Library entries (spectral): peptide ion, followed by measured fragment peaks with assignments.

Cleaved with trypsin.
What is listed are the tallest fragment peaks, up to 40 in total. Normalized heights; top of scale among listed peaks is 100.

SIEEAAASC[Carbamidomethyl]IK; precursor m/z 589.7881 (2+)
m/z = 147.111 ab = 7 annotation = y1
m/z = 173.127 ab = 42 annotation = a2
m/z = 197.132 ab = 5
m/z = 200.132 ab = 7
m/z = 201.127 ab = 26 annotation = b2
m/z = 215.144 ab = 5 annotation = internal-IE-28
m/z = 226.131 ab = 5
m/z = 231.096 ab = 7
m/z = 243.134 ab = 9 annotation = internal-IE
m/z = 259.085 ab = 12
m/z = 312.123 ab = 20
m/z = 330.156 ab = 30 annotation = b3
m/z = 383.166 ab = 16
m/z = 420.230 ab = 14 annotation = y3
m/z = 431.224 ab = 10
m/z = 441.177 ab = 7
m/z = 459.212 ab = 11 annotation = b4
m/z = 489.742 ab = 11 annotation = y9^2+
m/z = 502.246 ab = 9
m/z = 507.261 ab = 51 annotation = y4
m/z = 516.294 ab = 7
m/z = 578.296 ab = 57 annotation = y5
m/z = 580.273 ab = 9
m/z = 581.314 ab = 9
m/z = 583.287 ab = 14 annotation = b6-18
m/z = 601.288 ab = 7 annotation = b6
m/z = 644.305 ab = 5
m/z = 649.331 ab = 73 annotation = y6
m/z = 654.324 ab = 5 annotation = b7-18
m/z = 663.294 ab = 6
m/z = 672.326 ab = 7 annotation = b7
m/z = 720.376 ab = 54 annotation = y7
m/z = 764.386 ab = 12
m/z = 849.412 ab = 69 annotation = y8
m/z = 935.473 ab = 7
m/z = 937.493 ab = 7
m/z = 951.506 ab = 9
m/z = 960.477 ab = 6 annotation = y9-18
m/z = 978.449 ab = 100 annotation = y9
m/z = 1178.586 ab = 81 annotation = parent
ID confidence: 99%